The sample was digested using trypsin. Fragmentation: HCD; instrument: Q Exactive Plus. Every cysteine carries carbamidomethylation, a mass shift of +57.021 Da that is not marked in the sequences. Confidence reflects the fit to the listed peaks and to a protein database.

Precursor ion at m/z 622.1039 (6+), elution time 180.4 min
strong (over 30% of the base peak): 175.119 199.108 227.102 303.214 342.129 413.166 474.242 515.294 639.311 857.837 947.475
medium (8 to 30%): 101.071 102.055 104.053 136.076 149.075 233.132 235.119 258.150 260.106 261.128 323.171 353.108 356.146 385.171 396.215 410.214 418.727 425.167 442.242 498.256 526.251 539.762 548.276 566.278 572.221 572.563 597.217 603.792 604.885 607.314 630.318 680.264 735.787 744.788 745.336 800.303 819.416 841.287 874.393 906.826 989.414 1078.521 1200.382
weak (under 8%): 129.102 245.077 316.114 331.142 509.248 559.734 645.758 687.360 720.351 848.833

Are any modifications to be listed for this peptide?
Yes. Modification list: oxidation on M1 and phosphorylation on S22.

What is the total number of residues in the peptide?
A total of 33 residues.

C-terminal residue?
Arginine (R).

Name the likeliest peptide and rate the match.
  M(+15.99)LPHAPGVQMQAIPEDAIPEES(+79.97)GDEDEDDPDKR [99%]

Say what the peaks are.
101.071 imm. Q | 102.055 imm. E | 104.053 imm. M | 175.119 y1+ | 199.108 internal PE-CO | 227.102 internal PE | 233.132 a2+ | 235.119 internal PH | 245.077 internal ED | 258.150 y4++ | 260.106 internal QM | 261.128 b2+ | 303.214 y2+ | 316.114 internal EDA | 331.142 internal MQA | 342.129 internal PED | 356.146 internal PEE | 410.214 b8++ | 413.166 internal PEDA | 474.242 b9++ | 515.294 y4+ | 526.251 internal PEDAI | 539.762 b10++ | 559.734 y9++ | 566.278 b5+ | 603.792 b11++ | 604.885 y15+++ | 630.318 y5+ | 639.311 b12++ | 645.758 y11++ | 680.264 y12-H3PO4++ | 720.351 b7+ | 744.788 y13-H3PO4++ | 819.416 b8+ | 857.837 y15-H3PO4++ | 874.393 y7+ | 906.826 y15++ | 947.475 b9+ | 989.414 y8+ | 1078.521 b10+